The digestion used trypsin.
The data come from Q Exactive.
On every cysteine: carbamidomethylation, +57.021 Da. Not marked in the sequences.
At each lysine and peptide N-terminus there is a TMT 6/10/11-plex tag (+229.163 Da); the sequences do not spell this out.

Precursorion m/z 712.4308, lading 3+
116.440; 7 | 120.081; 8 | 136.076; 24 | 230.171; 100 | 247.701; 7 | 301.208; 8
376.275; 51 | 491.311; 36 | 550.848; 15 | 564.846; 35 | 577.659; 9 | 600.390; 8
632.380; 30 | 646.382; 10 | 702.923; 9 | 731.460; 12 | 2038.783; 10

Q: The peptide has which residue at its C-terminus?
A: Lysine, written K.

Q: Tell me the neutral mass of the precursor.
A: Take the m/z, subtract 1.00728, multiply what remains by 3, and you get 2134.271 Da.

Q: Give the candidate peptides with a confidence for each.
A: AKPPEFYINQIK
Match probability: 0.99
Other contenders: none

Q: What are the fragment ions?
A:
230.17  intact tag
376.28  y_1
491.31  b_5++
564.85  b_6++
136.08  imm Y
731.46  y_4
646.38  b_7++
702.92  b_8++
600.39  y_3-NH3
120.08  imm F
301.21  b_1